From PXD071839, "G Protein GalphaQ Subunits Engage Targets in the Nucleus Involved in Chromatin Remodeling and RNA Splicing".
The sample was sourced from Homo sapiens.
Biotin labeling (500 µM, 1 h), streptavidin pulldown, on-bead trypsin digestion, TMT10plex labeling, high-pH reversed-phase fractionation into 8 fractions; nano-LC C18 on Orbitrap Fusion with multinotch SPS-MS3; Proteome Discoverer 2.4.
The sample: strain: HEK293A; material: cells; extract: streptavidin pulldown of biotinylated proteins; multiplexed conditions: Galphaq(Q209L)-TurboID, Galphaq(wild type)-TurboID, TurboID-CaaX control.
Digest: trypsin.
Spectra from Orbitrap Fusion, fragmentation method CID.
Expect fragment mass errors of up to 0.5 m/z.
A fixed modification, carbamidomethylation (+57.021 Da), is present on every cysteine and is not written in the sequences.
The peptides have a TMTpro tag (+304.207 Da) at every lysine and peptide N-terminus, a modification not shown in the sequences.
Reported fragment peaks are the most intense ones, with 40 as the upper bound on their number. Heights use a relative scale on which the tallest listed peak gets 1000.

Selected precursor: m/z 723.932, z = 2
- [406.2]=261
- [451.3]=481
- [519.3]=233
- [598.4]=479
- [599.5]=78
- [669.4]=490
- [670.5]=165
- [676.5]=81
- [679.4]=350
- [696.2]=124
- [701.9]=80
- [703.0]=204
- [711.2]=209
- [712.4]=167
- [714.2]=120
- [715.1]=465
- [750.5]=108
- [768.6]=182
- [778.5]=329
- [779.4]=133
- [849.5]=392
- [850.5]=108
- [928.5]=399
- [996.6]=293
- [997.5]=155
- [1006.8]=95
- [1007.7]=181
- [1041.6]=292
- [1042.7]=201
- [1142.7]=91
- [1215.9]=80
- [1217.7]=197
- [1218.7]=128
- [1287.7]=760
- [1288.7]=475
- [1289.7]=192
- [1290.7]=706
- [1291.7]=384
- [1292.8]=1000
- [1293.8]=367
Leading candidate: TLCVAFK
Posterior probability: 0.99
Lower-ranked matches: none found
Modifications: only the fixed ones | Bond coverage: 6 of 6 | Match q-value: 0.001 | Observed mass: 1445.849 Da
Peak labels:
y1	451.3
y2	598.4
y3	669.4
y4	768.6
y5	928.5
y6	1041.6
b1	406.2
b2	519.3
b3	679.4
b4	778.5
b5	849.5
b6	996.6
prec-H2O 2+	715.1
y2 13C	599.5
y3 13C	670.5
b4 13C	779.4
b5 13C	850.5
b6 13C	997.5
y6 13C	1042.7